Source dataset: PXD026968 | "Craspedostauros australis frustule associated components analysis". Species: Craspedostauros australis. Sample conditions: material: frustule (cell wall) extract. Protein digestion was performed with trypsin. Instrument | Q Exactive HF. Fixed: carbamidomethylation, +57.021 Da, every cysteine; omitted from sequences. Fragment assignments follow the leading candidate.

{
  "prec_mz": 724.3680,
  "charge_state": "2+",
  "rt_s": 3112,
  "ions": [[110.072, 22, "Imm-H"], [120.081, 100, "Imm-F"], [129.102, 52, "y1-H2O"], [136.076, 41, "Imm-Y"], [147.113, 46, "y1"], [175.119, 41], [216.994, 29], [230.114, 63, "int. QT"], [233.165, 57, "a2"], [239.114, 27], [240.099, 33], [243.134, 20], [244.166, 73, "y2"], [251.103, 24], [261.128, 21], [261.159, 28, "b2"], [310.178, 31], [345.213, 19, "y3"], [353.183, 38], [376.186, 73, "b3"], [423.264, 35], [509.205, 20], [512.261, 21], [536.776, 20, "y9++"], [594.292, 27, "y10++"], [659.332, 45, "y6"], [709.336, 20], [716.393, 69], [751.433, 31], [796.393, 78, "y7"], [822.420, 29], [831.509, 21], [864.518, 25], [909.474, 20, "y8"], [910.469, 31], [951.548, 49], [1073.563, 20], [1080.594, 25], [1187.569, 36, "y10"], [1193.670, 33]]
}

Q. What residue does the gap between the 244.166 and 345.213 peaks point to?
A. The spacing of 101.047 matches threonine (T), whose residue mass is 101.048.

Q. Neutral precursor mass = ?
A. Multiplying (m/z − 1.00728) by 2 gives a neutral mass of 1446.721 Da.

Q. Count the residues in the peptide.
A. The peptide has 12 residues.

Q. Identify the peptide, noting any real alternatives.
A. LFDYLHDAQTPK
Confidence: 99%
Lower-ranked matches: -

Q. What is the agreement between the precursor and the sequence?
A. We calculate m/z 724.3644, so the error is +4.9 ppm.